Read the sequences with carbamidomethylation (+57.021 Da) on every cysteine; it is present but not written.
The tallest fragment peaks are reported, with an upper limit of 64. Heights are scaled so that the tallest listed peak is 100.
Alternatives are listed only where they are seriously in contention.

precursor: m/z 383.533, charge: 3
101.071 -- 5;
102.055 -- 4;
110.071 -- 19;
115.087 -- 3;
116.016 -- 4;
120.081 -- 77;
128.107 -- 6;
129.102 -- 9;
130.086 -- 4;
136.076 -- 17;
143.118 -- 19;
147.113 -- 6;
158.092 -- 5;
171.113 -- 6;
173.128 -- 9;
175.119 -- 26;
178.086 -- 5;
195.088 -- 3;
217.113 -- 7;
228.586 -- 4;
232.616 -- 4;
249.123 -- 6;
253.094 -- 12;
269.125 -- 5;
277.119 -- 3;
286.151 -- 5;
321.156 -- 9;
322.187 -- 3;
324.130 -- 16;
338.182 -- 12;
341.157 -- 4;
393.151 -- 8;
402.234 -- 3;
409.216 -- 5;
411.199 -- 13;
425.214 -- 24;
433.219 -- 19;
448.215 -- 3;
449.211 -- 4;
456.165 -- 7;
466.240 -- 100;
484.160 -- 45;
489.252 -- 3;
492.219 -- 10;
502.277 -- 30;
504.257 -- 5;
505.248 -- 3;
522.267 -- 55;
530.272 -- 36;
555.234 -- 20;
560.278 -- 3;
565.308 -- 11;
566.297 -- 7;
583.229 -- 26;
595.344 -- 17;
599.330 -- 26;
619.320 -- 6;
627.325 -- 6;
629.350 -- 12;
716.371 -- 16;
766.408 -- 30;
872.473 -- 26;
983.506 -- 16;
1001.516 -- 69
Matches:
1) FERPPPSYR	99%
Mods: none
Elemental formula: C53H77N15O14
Monoisotopic mass: 1147.5774 Da
Matched intensity: 51%
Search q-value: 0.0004
Residues the ladder does not order: none
Annotated peaks: 102.055 Imm-E, 120.081 Imm-F, 136.076 Imm-Y, 158.092 y1-NH3, 175.119 y1, 217.113 b3++, 249.123 a2, 277.119 b2, 286.151 internal ER, 321.156 y2-NH3, 338.182 y2, 425.214 y3, 433.219 b3, 502.277 a4, 504.257 y4-H2O, 522.267 y4, 530.272 b4, 599.330 a5, 619.320 y5, 627.325 b5, 716.371 y6, 872.473 y7, 983.506 y8-H2O, 1001.516 y8

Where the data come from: The specimen is from Nicotiana benthamiana. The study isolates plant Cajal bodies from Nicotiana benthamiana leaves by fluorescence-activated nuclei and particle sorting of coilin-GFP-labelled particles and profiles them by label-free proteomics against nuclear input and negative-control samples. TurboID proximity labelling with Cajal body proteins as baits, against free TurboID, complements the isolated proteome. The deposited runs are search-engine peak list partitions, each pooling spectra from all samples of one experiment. Recorded for this sample: material: leaf nuclear fractions and isolated Cajal bodies; extract: fluorescence-activated sorted nuclei and particles, crosslink reversed; method: label-free, Orbitrap Exploris 480, top20 HCD; pooled peak list. Protease for the digest: trypsin. Fragments with a clear isotope pattern were recalculated as singly charged ions.